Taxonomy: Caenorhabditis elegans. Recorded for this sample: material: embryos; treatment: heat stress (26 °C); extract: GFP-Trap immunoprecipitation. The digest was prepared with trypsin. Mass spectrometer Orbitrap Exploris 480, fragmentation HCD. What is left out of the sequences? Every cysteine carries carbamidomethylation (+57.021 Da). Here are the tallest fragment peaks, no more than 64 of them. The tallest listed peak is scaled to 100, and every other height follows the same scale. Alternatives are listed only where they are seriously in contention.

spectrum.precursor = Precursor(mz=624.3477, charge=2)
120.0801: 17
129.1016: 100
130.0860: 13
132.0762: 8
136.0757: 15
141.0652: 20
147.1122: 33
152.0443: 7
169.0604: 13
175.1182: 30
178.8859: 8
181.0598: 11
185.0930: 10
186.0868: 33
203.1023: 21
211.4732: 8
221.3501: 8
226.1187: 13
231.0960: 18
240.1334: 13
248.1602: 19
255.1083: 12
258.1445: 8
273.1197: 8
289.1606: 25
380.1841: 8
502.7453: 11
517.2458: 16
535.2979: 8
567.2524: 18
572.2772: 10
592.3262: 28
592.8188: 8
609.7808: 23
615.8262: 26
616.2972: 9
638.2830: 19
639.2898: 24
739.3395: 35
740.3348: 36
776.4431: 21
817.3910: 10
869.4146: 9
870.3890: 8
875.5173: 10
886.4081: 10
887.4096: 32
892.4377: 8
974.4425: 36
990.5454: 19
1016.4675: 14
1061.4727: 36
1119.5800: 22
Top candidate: KEDVAIGSSITK
How sure: 99%
Modifications: none | Molecular formula: C53H94N14O20 | Matched intensity: 33% | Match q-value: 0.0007 | Protein: Condensin complex subunit 1 (dpy-28, Q9U2M1) | Protein's organism: Caenorhabditis elegans | Observed mass: 1246.681 Da | Residues whose order the peaks leave open: A5-I6, S8-I10
Fragment annotation: 129.1016 is y1-H2O; 147.1122 is y1; 592.3262 is y6; 615.8262 is p-NH3²⁺; 1119.5800 is y11; 776.4431 is y8; 248.1602 is y2; 990.5454 is y10; 130.0860 is y1-NH3; 240.1334 is b2-H2O; 875.5173 is y9; 258.1445 is b2; 535.2979 is y5